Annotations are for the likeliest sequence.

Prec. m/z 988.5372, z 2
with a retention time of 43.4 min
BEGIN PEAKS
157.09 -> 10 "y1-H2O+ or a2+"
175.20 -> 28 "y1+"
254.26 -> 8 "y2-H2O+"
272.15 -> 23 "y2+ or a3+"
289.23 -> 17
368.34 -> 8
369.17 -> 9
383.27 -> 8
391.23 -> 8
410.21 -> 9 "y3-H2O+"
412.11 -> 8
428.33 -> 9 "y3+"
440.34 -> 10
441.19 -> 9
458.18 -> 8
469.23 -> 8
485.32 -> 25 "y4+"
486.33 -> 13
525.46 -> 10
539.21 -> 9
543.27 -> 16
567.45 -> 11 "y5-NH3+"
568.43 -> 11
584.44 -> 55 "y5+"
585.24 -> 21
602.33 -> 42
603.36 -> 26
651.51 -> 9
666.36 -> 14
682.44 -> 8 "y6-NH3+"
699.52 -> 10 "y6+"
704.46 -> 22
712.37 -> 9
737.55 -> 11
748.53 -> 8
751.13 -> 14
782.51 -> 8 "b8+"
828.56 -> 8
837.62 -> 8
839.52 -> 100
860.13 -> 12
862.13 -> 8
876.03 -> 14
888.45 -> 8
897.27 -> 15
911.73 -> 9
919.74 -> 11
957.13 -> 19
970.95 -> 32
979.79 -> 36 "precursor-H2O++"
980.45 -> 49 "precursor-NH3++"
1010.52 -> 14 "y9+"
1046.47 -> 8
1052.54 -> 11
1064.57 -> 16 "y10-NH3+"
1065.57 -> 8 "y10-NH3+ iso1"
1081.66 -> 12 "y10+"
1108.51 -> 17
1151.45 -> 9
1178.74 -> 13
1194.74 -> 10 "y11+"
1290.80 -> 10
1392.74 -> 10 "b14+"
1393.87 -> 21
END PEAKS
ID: LADNGVVLIASSHDVGRPR (high)
Modified residues: none
Monoisotopic mass: 1975.0599 Da
Explained intensity: 35%
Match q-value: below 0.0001
Measured neutral mass: 1975.060 Da

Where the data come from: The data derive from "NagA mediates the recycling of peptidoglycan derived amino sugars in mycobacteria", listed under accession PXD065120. organism=Mycolicibacterium smegmatis. Sample details: material: whole cells; medium: Middlebrook 7H9; time: mid-exponential phase (OD600 0.8); genotype: wild type. The protease used was trypsin. Instrument used: Orbitrap Fusion. Expect fragment mass errors of up to 0.5 m/z.